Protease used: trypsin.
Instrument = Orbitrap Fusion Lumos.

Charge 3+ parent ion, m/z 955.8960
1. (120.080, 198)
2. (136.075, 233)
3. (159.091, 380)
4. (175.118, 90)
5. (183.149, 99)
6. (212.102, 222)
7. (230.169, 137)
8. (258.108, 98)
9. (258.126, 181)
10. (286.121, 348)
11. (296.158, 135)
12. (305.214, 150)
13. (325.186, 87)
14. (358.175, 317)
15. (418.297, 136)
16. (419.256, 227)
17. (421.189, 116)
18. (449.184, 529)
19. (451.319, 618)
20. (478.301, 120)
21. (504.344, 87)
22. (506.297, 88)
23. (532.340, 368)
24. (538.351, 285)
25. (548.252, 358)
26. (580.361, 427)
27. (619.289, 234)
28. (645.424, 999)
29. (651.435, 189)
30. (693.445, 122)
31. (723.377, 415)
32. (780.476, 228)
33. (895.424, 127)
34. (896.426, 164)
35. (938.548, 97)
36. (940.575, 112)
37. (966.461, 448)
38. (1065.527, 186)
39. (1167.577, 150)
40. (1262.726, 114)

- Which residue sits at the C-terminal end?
  Lysine, K.

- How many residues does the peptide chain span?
  A total of 21 residues.

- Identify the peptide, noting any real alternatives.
    (tmtpro)-NILPPTPIWAPVPNLSAELSK(tmtpro) - secure, 99%

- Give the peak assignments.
  159.091 -> imm(W), 296.158 -> int(PPT), 305.214 -> cleaved tag, 325.186 -> int(PNL), 419.256 -> b1, 451.319 -> y1, 504.344 -> a2, 506.297 -> int(PPTPI), 532.340 -> b2, 538.351 -> y2, 645.424 -> b3, 651.435 -> y3, 780.476 -> y4, 938.548 -> y6, 940.575 -> b6, 1262.726 -> y9

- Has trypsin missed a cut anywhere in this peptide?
  The peptide contains none.

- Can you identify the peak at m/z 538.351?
  m/z 538.351 is assigned as y2, that is, the last 2 residues (SK), charge 1+.

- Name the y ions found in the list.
  y1, y2, y3, y4, y6 and y9.

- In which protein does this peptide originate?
  SEC24 homolog B, COPII coat complex component (Sec24b, Q80ZX0), residues 515 to 535.